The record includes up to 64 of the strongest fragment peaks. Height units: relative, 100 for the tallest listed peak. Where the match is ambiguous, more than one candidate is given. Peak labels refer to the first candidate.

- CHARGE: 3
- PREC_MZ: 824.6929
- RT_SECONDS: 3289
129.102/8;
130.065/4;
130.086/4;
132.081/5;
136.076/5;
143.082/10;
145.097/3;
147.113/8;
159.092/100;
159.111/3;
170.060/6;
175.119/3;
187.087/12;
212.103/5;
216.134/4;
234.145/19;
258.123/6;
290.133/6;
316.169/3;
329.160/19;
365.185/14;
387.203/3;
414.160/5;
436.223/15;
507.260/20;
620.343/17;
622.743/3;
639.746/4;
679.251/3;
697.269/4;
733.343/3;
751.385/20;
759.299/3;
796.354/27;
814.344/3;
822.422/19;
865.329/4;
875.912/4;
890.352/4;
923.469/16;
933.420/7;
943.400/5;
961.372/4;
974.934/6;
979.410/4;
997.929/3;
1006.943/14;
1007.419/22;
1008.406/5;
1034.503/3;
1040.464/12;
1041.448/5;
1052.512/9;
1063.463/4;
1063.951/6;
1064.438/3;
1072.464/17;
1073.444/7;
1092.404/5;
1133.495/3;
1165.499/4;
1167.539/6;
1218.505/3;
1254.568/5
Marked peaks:
129.102: y1-H2O
130.086: y1-NH3
143.082: b2
147.113: y1
159.092: immonium W
212.103: int PN
216.134: y2-H2O
234.145: y2
258.123: int AW
316.169: int AML
329.160: b3
365.185: y3
387.203: int AMLA
414.160: int PNSD
436.223: y4
507.260: y5
620.343: y6
733.343: y14++
751.385: y7
822.422: y8
875.912: y16++
923.469: y9
933.420: y17++
997.929: y18-H2O++
1006.943: y18++
1034.503: y10-H2O
1040.464: y19-CH4SO++
1052.512: y10
1063.463: y19-H2O++
1063.951: y19-NH3++
1072.464: y19++
1133.495: y20-CH4SO++
1165.499: y20++
1167.539: y11
1218.505: b10
1254.568: y12
Proposed sequence: AAWMM[+15.9949]DREPNSDETAMLAAMSK 95%
Modifications: oxidation on M5
Calculated mass: 2471.0589 Da
Share of listed intensity explained: 72%
Backbone bonds with an ion: 18 of 21

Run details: Sample conditions: organism: Metallosphaera javensis and Candidatus Micrarchaeota ARM-1; material: whole cells; treatment: co-culture with symbiont ARM-1. Enzyme used for proteolysis: trypsin. Precursors were fragmented using HCD; instrument: Orbitrap Exploris 480.